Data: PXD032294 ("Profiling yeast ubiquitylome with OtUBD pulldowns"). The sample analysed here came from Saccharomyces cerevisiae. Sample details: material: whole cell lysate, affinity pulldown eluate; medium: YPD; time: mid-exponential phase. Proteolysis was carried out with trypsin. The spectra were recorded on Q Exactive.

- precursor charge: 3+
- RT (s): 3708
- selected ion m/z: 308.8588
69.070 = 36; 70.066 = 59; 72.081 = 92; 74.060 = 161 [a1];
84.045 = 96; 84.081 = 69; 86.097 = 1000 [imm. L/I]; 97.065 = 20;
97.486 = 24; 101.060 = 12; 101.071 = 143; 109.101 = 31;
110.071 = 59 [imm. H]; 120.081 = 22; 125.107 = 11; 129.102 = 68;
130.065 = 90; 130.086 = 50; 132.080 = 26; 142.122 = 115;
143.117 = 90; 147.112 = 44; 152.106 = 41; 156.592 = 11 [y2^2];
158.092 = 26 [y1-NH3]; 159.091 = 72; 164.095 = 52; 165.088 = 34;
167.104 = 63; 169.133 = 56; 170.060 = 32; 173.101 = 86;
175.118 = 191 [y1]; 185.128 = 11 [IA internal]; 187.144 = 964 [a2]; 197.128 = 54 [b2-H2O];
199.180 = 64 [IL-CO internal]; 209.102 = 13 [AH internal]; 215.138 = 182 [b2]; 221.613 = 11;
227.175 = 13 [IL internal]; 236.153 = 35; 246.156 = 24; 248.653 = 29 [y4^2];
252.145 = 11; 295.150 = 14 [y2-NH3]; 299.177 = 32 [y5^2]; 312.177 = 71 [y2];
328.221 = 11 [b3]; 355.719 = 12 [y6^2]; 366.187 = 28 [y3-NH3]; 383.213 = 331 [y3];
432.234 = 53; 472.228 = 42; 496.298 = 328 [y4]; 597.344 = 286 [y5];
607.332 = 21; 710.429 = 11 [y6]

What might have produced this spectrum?
- TILTIAHR (confidence 0.99)